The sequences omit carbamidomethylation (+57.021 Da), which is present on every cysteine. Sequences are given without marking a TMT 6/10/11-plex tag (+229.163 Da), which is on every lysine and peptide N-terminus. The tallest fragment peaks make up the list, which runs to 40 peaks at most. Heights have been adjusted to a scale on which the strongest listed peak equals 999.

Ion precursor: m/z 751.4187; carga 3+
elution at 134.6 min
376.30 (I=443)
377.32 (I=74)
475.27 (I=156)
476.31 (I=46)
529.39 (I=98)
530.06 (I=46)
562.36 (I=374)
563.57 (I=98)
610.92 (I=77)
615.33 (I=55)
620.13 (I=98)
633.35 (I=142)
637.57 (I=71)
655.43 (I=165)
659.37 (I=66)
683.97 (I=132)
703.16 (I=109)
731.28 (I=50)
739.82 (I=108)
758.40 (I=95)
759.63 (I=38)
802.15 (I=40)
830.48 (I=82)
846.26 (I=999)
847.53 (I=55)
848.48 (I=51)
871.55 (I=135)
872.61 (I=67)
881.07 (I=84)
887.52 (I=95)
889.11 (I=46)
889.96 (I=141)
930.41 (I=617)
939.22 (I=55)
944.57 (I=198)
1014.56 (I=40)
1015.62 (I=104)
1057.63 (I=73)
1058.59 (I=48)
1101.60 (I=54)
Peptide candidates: {"SATAVVLWTDMSQASVK": 0.99}
Mods: only the fixed ones
Calculated mass: 2251.2288 Da
Precursor error: +2.4 ppm
Share of listed intensity explained: 58%
Bond coverage: 10 of 16
Organism: Paratrimastix pyriformis
Termini: one end was not made by the enzyme
Stretches of unproven order: S1-V5, T9-D10, S12-Q13
Fragment matches: {"y1": 376.30, "y2": 475.27, "y3": 562.36, "y4": 633.35, "b5": 659.37, "b6": 758.40, "b7": 871.55, "b8": 1057.63, "b8++": 529.39, "b10++": 637.57, "b11++": 703.16, "b14++": 846.26, "b16++": 939.22, "y4-H2O": 615.33, "y6-H2O": 830.48, "y1 isotope": 377.32, "y2 isotope": 476.31, "b7 isotope": 872.61, "b8 isotope": 1058.59}

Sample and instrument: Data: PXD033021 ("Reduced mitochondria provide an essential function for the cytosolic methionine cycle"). Sample origin: Paratrimastix pyriformis. Sample details: material: cells; tmt channels: differential centrifugation subcellular fractions (LOPIT). The peptides result from digestion with trypsin. Recorded with CID fragmentation (instrument: Orbitrap Fusion). Fragment masses are of low resolution, good to about 0.5 m/z.